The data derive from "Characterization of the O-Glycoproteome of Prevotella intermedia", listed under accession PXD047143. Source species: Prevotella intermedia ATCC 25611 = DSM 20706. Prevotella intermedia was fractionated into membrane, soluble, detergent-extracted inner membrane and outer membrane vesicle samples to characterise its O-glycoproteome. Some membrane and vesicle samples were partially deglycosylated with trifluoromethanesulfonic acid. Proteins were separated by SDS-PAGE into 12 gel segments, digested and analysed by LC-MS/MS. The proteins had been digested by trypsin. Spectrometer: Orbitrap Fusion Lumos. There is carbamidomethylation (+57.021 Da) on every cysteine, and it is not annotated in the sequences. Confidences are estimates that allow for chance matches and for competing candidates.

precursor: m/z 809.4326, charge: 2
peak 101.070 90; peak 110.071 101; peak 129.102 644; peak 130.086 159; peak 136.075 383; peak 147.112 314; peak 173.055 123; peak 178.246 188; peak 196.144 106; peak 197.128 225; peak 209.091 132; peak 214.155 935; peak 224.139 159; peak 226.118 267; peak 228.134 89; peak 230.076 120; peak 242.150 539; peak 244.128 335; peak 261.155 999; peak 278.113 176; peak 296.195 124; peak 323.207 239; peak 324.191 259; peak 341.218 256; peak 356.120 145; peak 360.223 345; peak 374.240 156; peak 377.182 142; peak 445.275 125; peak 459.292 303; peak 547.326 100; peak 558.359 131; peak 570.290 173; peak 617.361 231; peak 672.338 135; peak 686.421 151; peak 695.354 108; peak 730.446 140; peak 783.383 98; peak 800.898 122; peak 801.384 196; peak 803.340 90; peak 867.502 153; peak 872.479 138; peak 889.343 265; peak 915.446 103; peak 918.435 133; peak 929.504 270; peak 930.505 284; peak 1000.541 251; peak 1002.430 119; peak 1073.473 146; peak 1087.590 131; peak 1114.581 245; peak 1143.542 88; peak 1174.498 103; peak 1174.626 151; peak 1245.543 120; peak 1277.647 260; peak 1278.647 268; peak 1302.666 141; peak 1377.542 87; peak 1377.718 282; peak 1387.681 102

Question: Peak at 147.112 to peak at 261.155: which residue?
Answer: The gap equals 114.043 and corresponds to asparagine (N), which has a residue mass of 114.043.

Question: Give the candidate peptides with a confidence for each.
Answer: QIVYNAGGEGAVVVNK
P(correct): 99%

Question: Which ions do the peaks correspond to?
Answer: 101.070 (a1); 129.102 (y1-18); 130.086 (y1-17); 136.075 (immonium Y); 147.112 (y1); 214.155 (a2); 224.139 (b2-18); 228.134 (int GAV); 242.150 (b2); 244.128 (y2-17); 261.155 (y2); 278.113 (int YN); 323.207 (b3-18); 324.191 (b3-17); 341.218 (b3); 360.223 (y3); 377.182 (int VYN); 459.292 (y4); 558.359 (y5); 672.338 (b6-17); 686.421 (y7); 872.479 (y9); 929.504 (y10); 930.505 (y10 isotope); 1000.541 (y11); 1114.581 (y12); 1277.647 (y13); 1278.647 (y13 isotope)

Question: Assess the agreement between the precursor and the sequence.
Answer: The m/z calculates to 809.4334, so the error is -1.0 ppm.

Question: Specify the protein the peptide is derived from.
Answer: Chaperonin GroEL (groL, A0A246EU22), residues 453 to 468; the same sequence is also encoded elsewhere (other genes: 1).

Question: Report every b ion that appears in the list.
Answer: b2 and b3.

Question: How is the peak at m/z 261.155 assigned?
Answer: The peak at m/z 261.155 is assigned to y2, which represents the last 2 residues (NK), charge 1+.